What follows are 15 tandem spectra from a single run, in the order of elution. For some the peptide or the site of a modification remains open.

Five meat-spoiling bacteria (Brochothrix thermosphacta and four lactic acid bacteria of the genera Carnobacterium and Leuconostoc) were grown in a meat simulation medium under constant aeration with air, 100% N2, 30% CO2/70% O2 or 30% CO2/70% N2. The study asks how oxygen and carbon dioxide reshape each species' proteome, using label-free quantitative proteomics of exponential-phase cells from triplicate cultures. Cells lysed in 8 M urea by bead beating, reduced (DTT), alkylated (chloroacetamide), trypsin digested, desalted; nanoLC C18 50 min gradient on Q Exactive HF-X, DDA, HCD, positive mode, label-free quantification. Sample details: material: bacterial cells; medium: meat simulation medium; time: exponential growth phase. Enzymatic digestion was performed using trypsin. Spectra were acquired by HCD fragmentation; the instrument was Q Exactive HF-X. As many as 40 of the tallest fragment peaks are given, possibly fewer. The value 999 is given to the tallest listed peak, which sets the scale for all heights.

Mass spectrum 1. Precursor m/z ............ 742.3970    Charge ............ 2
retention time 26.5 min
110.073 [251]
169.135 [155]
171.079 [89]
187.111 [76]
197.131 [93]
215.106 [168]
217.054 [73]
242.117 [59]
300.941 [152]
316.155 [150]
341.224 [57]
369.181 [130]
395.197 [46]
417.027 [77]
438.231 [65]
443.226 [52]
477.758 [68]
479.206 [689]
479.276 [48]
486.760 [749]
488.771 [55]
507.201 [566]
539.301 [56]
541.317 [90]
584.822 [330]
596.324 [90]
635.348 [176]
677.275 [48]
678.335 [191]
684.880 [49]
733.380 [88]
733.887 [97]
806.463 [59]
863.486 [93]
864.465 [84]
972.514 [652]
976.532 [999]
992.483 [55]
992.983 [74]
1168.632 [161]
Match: DVTPVPHN(-17.03)GSRPPK [outside chance]
Peak assignments: 110.073: imm(H), 169.135: PV-CO internal, 187.111: a2, 197.131: PV internal, 215.106: b2, 316.155: b3, 341.224: y3, 395.197: b4-H2O, 438.231: y8^2+, 477.758: y9-H2O^2+, 486.760: y9^2+, 584.822: y11^2+, 635.348: y12^2+, 684.880: y13^2+, 733.380: prec-H2O^2+, 733.887: prec-NH3^2+, 972.514: y9, 1168.632: y11

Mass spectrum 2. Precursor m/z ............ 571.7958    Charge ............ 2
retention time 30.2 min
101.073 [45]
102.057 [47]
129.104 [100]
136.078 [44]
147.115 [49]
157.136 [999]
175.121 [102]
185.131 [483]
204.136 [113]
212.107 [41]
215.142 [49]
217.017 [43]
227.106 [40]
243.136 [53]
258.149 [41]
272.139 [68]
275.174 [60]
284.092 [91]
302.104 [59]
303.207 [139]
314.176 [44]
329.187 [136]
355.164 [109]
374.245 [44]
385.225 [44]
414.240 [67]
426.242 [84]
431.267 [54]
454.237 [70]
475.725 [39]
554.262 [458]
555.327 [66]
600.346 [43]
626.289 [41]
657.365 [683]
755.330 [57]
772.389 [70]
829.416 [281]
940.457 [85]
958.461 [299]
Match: ALEGDPEQVK(+57.02) [uncertain]
Peak assignments: 101.073: imm(Q), 102.057: imm(E), 157.136: a2, 185.131: b2, 204.136: y1, 215.142: LE-CO internal, 227.106: PE internal, 243.136: LE internal, 284.092: EGD-H2O internal, 302.104: EGD internal, 303.207: y2, 314.176: b3, 329.187: y5^2+, 355.164: PEQ internal, 414.240: y3-NH3, 431.267: y3, 454.237: PEQV internal, 657.365: y5, 772.389: y6, 829.416: y7, 940.457: y8-H2O, 958.461: y8

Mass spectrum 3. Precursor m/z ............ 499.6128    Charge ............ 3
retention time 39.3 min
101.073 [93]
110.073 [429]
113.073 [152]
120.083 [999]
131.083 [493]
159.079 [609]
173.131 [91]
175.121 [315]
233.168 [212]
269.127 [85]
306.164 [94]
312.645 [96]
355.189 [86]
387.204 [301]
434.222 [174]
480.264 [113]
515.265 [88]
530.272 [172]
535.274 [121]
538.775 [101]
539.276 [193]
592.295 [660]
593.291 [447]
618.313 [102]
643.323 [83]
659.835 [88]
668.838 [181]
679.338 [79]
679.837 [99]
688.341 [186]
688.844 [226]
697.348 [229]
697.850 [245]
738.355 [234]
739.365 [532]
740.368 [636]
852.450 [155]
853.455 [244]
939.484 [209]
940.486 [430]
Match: ITQHIIFQQPDR selected as M+1 [favoured]
Peak assignments: 101.073: imm(Q), 110.073: imm(H), 120.083: imm(F), 175.121: y1, 387.204: y3, 480.264: b4, 515.265: y4, 643.323: y5

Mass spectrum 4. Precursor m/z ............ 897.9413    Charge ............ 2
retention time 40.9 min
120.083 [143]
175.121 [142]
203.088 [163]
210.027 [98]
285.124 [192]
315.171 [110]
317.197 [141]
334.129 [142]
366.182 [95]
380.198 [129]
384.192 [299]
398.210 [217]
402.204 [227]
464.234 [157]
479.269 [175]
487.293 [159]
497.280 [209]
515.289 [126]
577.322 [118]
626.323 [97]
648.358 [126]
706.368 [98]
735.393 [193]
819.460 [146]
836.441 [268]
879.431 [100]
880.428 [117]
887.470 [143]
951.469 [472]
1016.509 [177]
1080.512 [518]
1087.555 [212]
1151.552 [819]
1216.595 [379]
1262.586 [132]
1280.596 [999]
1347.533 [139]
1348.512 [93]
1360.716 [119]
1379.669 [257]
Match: IGGSTVEAEDTSALM(+15.99)AAR [secure]
Chemical formula: C72H123N21O30S; Precursor mass error: +12.0 ppm; Share of listed intensity explained: 71%; Stretches of unproven order: I1-S4
Peak assignments: 175.121: y1, 315.171: b4, 317.197: y3, 398.210: b5-H2O, 464.234: y4, 487.293: a6, 497.280: b6-H2O, 515.289: b6, 577.322: y5, 626.323: b7-H2O, 648.358: y6, 735.393: y7, 836.441: y8, 887.470: y9-CH4SO, 951.469: y9, 1016.509: y10-CH4SO, 1080.512: y10, 1087.555: y11-CH4SO, 1151.552: y11, 1216.595: y12-CH4SO, 1262.586: y12-H2O, 1280.596: y12, 1379.669: y13

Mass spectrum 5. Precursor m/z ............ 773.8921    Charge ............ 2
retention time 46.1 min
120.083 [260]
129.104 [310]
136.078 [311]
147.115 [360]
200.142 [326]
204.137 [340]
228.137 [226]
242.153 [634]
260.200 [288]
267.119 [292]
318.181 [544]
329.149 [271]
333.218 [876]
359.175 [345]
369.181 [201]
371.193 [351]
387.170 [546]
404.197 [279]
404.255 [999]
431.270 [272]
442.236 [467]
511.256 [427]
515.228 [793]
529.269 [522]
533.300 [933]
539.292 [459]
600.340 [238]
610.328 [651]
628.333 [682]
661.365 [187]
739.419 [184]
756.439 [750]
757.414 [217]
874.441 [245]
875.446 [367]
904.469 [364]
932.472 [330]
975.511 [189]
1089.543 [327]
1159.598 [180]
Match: IN(+0.98)TQNAMENVINGK [outside chance]; alternatively INTQ(+0.98)NAMENVINGK [outside chance]; alternatively INTQNAMENVINGK selected as M+1 [outside chance]; alternatively INTQN(+0.98)AMENVINGK [outside chance]
Peak assignments for the first candidate: 129.104: y1-H2O, 147.115: y1, 204.137: y2, 318.181: y3, 431.270: y4, 904.469: y8, 975.511: y9, 1089.543: y10

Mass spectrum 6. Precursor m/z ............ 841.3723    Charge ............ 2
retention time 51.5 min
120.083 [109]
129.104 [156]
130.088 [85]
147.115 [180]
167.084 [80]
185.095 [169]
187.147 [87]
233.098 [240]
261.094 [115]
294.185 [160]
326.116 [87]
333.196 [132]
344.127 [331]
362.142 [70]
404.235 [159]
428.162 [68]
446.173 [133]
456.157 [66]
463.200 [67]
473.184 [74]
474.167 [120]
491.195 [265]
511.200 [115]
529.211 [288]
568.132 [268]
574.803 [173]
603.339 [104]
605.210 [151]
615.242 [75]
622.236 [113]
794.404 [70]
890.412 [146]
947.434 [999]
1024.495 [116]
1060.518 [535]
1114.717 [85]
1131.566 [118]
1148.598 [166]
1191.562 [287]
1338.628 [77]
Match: N(+0.98)GGNFMIGGDDAQAWK [favoured]; alternatively NGGN(+0.98)FMIGGDDAQAWK [outside chance]
These differ only in where the modification sits.
Taxon: Leuconostoc gelidum
Peak assignments for the first candidate: 120.083: imm(F), 129.104: y1-H2O, 130.088: y1-NH3, 147.115: y1, 326.116: b4-H2O, 333.196: y2, 344.127: b4, 404.235: y3, 463.200: a5, 473.184: b5-H2O, 474.167: b5-NH3, 491.195: b5, 605.210: b6-NH3, 622.236: b6, 890.412: y8, 947.434: y9, 1060.518: y10, 1191.562: y11, 1338.628: y12

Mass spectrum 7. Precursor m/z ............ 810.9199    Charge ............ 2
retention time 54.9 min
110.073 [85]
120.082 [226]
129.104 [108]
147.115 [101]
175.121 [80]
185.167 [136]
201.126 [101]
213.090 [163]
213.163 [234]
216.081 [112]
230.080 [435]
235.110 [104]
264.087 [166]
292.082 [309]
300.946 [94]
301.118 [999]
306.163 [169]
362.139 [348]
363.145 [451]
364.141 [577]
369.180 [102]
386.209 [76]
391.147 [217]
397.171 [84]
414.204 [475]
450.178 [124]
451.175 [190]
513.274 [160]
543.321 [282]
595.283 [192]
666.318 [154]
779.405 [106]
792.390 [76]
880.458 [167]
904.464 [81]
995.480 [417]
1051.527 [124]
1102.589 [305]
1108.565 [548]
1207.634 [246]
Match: DNALVLN(+0.98)TIAGFDEK [secure]
Chemical formula: C71H113N17O26; Precursor mass error: +12.9 ppm; Share of listed intensity explained: 52%; Stretches of unproven order: D1-N2, G11-E14
Peak assignments: 120.082: imm(F), 129.104: y1-H2O, 147.115: y1, 185.167: LV-CO internal, 213.163: LV internal, 230.080: b2, 301.118: b3, 386.209: a4, 414.204: b4, 513.274: b5, 595.283: y5, 666.318: y6, 779.405: y7, 880.458: y8, 995.480: y9, 1108.565: y10, 1207.634: y11

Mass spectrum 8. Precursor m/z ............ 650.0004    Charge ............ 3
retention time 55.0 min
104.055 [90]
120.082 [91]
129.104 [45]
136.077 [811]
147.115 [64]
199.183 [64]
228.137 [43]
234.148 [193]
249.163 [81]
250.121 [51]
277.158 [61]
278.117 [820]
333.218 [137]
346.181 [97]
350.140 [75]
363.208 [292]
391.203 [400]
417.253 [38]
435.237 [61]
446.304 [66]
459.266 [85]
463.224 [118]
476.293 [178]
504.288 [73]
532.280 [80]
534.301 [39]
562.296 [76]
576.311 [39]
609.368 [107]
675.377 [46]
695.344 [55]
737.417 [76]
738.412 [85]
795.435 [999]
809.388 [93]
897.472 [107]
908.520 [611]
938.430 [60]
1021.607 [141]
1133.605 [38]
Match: not identified

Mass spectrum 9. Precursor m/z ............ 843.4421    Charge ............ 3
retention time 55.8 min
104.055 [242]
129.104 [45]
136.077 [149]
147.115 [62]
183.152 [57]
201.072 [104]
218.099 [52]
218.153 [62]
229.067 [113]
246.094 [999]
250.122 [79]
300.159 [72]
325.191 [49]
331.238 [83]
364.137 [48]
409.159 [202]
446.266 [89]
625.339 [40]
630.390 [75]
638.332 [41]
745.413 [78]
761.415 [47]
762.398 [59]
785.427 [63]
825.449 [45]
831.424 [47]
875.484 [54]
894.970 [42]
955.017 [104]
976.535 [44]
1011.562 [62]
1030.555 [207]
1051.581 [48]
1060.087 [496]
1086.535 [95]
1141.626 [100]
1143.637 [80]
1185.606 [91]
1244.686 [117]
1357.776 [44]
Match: MNYPINTAQHLTIGEVDAIDLAK selected as M+1 [secure]
Chemical formula: C111H179N29O36S; Share of listed intensity explained: 81%; Taxon: Leuconostoc gasicomitatum; Stretches of unproven order: M1-N2, N6-H10, G14-V16, A18-I19
Peak assignments: 104.055: imm(M), 129.104: y1-H2O, 136.077: imm(Y), 147.115: y1, 218.099: a2, 218.153: y2, 229.067: b2-NH3, 246.094: b2, 300.159: IGE internal, 325.191: PIN internal, 331.238: y3, 409.159: b3, 446.266: y4, 625.339: PINTAQ internal, 630.390: y6, 745.413: y7, 761.415: y21^3+, 955.017: y18^2+, 1011.562: y19^2+, 1030.555: y10, 1051.581: y20-NH3^2+, 1060.087: y20^2+, 1141.626: y21^2+, 1143.637: y11, 1244.686: y12, 1357.776: y13

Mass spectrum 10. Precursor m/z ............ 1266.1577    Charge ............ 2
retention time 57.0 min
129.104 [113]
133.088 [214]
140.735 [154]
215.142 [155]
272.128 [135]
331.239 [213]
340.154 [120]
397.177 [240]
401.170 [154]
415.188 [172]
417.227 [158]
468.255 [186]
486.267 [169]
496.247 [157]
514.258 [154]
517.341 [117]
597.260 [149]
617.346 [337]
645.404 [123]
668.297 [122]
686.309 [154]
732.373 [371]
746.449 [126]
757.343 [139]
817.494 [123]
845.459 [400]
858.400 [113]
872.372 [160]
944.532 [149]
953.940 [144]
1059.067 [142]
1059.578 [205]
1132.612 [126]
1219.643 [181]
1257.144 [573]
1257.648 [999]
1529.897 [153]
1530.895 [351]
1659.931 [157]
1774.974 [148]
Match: EGLDEAAAN(+0.98)ELKETLEATGASVALK [probable]
Chemical formula: C107H179N27O43; Precursor mass error: +14.2 ppm; Share of listed intensity explained: 56%; Taxon: Leuconostoc gasicomitatum; Stretches of unproven order: E1-D4, E5-A7, L11-E16, G19-A20, S21-V22, A23-K25
Peak assignments: 129.104: y1-H2O, 215.142: TL internal, 272.128: EAA internal, 331.239: y3, 397.177: b4-H2O, 415.188: b4, 517.341: y5, 597.260: b6-H2O, 645.404: y7, 668.297: b7-H2O, 686.309: b7, 746.449: y8, 757.343: b8, 817.494: y9, 872.372: b9, 1059.067: y21^2+, 1257.144: prec-H2O^2+, 1257.648: prec-NH3^2+, 1530.895: y15, 1659.931: y16, 1774.974: y17

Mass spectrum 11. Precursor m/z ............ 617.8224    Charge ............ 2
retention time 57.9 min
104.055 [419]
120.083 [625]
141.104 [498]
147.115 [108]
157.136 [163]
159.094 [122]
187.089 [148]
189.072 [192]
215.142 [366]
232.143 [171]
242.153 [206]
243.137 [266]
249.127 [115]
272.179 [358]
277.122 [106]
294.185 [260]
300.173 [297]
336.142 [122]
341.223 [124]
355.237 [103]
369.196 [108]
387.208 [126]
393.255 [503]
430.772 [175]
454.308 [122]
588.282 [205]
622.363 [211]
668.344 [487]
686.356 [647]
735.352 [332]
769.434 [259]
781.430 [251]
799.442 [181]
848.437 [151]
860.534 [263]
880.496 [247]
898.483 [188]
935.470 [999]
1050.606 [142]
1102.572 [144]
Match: LWSLFNTTN(-17.03)R [outside chance]; alternatively LWSLFN(-17.03)TTNR [outside chance]
These differ only in where the modification sits.
Peak assignments for the first candidate: 120.083: imm(F), 159.094: imm(W), 272.179: a2, 300.173: b2, 369.196: b3-H2O, 387.208: b3, 588.282: y5, 735.352: y6, 848.437: y7, 935.470: y8

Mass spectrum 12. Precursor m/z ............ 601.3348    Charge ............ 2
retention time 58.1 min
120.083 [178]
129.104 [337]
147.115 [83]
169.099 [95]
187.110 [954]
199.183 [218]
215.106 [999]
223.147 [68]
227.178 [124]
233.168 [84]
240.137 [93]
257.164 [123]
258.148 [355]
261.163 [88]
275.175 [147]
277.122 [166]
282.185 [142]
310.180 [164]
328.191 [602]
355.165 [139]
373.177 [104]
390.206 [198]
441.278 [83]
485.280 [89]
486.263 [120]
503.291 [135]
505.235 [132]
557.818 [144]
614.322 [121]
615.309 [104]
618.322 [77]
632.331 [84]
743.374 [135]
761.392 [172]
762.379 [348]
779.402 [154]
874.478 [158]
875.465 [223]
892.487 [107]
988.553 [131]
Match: unassigned

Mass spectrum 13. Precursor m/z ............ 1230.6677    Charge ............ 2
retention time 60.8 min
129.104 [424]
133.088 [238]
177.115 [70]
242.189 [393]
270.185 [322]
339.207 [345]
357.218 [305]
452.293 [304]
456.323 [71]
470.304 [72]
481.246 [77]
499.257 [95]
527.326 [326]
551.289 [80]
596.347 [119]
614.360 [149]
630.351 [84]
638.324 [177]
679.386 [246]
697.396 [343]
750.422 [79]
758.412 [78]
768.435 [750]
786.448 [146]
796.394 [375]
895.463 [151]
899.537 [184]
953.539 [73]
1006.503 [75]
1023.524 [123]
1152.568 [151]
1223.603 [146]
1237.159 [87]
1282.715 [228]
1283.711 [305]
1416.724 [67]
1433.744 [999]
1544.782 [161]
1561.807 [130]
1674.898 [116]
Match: (+57.02)-VLSLGSTALQPLAEQVGTSFQEK [favoured]
Peak assignments: 129.104: a1, 242.189: a2, 270.185: b2, 339.207: b3-H2O, 357.218: b3, 452.293: b4-H2O, 470.304: b4, 527.326: b5, 551.289: y4, 596.347: b6-H2O, 614.360: b6, 638.324: y5, 697.396: b7-H2O, 768.435: b8-H2O, 786.448: b8, 796.394: y7, 895.463: y8, 899.537: b9, 1006.503: y9-NH3, 1023.524: y9, 1152.568: y10, 1223.603: y11, 1416.724: y13-NH3, 1433.744: y13, 1544.782: y14-NH3, 1561.807: y14, 1674.898: y15

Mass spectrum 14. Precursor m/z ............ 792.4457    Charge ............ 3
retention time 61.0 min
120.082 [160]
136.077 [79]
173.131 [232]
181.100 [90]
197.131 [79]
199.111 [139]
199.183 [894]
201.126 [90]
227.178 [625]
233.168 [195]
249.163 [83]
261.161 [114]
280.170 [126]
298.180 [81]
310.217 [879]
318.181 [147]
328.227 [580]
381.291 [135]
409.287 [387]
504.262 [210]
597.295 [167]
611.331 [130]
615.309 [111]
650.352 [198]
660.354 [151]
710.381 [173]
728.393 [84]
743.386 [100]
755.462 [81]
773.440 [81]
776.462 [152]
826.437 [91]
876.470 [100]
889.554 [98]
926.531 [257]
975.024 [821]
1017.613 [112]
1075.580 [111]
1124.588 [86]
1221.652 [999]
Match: LITVPTVS(+27.99)TTIPHDVLGVWGGGK [outside chance]; alternatively LITVPTVST(+27.99)TIPHDVLGVWGGGK [outside chance]; alternatively LITVPTVSTT(+27.99)IPHDVLGVWGGGK [outside chance]
These differ only in where the modification sits.
Peak assignments for the first candidate: 173.131: TV-CO internal, 181.100: PT-H2O internal, 197.131: VP internal, 199.111: PT internal, 199.183: a2, 201.126: TV internal, 227.178: b2, 261.161: y3, 280.170: TVP-H2O internal, 298.180: TVP internal, 310.217: b3-H2O, 318.181: y4, 328.227: b3, 409.287: b4-H2O, 504.262: y5, 611.331: y12^2+, 615.309: PTVS(+27.99)TT internal, 660.354: y7, 773.440: y8, 826.437: y16^2+, 975.024: y19^2+, 1221.652: y12

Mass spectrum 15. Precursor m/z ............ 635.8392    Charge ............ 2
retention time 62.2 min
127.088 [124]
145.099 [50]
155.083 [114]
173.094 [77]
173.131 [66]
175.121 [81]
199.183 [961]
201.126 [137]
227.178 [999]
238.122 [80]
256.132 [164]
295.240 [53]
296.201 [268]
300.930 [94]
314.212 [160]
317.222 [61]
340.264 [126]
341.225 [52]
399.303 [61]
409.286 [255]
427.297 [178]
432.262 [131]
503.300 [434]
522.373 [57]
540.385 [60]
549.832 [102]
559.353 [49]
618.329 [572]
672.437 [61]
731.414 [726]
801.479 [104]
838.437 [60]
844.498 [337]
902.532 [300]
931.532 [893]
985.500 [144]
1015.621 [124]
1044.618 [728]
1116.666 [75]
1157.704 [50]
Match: TAIFNW(+31.99)LFAR [outside chance]
Peak assignments: 145.099: a2, 155.083: b2-H2O, 173.094: b2, 175.121: y1, 838.437: y6, 985.500: y7